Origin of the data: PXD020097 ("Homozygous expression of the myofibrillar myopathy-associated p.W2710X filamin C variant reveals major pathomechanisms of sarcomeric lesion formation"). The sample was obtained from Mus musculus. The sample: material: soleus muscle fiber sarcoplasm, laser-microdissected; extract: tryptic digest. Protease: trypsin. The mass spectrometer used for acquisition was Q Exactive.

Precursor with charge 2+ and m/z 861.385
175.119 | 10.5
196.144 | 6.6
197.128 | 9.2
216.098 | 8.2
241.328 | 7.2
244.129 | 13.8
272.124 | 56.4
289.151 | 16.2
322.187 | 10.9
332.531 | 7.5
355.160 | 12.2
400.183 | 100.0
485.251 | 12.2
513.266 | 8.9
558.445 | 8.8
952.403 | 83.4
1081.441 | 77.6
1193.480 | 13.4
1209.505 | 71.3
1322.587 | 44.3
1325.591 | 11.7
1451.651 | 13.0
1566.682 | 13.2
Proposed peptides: {"(+57.02)-VDQLQEGC(+57.02)SYYFR": 0.70, "another sequence or form": 0.30}
Precursor neutral mass: 1720.755 Da
Peaks accounted for: b3 (400.183), y7 (952.403), y8 (1081.441), y9 (1209.505), b2 (272.124), y10 (1322.587), a2 (244.129), y3 (485.251), y2 (322.187), y1 (175.119), b4 (513.266)